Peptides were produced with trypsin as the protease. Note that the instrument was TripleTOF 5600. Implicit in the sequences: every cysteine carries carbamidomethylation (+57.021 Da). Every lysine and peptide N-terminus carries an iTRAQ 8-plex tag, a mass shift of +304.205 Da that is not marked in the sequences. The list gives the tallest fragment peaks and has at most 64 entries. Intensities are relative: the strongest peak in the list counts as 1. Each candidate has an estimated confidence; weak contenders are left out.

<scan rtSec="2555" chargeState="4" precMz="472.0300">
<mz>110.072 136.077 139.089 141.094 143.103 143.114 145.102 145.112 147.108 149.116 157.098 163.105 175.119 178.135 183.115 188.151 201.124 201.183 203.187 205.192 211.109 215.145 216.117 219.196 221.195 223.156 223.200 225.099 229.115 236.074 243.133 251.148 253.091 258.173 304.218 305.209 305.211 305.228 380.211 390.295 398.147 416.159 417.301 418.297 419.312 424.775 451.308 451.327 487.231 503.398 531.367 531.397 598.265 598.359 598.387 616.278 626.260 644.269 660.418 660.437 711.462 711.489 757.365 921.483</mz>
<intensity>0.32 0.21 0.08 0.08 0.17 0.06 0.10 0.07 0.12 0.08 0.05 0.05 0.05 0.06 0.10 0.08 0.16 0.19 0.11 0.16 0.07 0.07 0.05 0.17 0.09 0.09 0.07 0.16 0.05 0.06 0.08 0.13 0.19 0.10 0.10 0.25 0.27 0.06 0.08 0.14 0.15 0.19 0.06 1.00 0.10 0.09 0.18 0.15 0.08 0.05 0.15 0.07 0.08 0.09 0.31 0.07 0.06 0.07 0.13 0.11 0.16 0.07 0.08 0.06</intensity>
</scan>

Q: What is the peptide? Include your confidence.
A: LLEVYDHLFK (confidence 0.99)

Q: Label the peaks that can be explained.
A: 110.072 is H immonium, 136.077 is Y immonium, 305.211 is intact tag, 390.295 is a1, 416.159 is internal YDH, 418.297 is b1, 424.775 is y4(2+), 451.327 is y1, 598.387 is y2, 660.418 is b3, 711.462 is y3

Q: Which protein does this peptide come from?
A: Nucleoporin 155 (NUP155, A0ABI7ZY25), residues 1299 to 1308.

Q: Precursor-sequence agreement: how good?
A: Error in ppm: -3.3 (calculated m/z 472.0315).

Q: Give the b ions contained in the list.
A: b1 and b3.

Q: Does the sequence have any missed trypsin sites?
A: Zero.